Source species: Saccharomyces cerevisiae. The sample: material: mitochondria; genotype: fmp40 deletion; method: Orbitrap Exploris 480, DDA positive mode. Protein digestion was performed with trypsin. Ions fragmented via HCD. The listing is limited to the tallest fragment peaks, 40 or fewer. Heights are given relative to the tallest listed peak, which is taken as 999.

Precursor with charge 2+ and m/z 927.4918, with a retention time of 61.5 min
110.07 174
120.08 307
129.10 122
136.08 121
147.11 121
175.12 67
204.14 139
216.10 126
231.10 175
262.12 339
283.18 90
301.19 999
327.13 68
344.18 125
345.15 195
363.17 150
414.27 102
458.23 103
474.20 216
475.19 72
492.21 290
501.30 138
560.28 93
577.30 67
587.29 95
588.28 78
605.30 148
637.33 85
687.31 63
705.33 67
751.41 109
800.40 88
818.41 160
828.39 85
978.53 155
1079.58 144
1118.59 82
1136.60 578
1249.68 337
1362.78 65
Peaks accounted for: {"301.19": "y3", "1136.60": "y12", "262.12": "b2", "1249.68": "y13", "120.08": "Imm-F", "492.21": "b4", "474.20": "b4-H2O", "345.15": "b3-H2O", "231.10": "internal TE", "978.53": "y10", "363.17": "b3", "605.30": "b5", "1079.58": "y11", "204.14": "y2", "501.30": "y5", "216.10": "internal NT", "344.18": "internal TEI", "129.10": "y1-H2O", "147.11": "y1", "136.08": "Imm-Y", "751.41": "y7", "458.23": "internal NTEI", "414.27": "y4", "587.29": "b5-H2O", "283.18": "y3-H2O", "1118.59": "y12-H2O", "588.28": "b5-NH3", "577.30": "a5", "1362.78": "y14"}
Best hit: FNTEIIGTGGLSYSLPGK (confident, 99%)
Theoretical neutral mass: 1852.9571 Da
Error: +6.5 ppm
Share of listed intensity explained: 85%
Bonds covered: 13 of 17
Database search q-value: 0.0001
Protein match: Small ribosomal subunit protein bS1m (MRP51, Q02950)
Residues: 196-213
Residues the ladder does not order: F1-N2, G9-L11, S12-Y13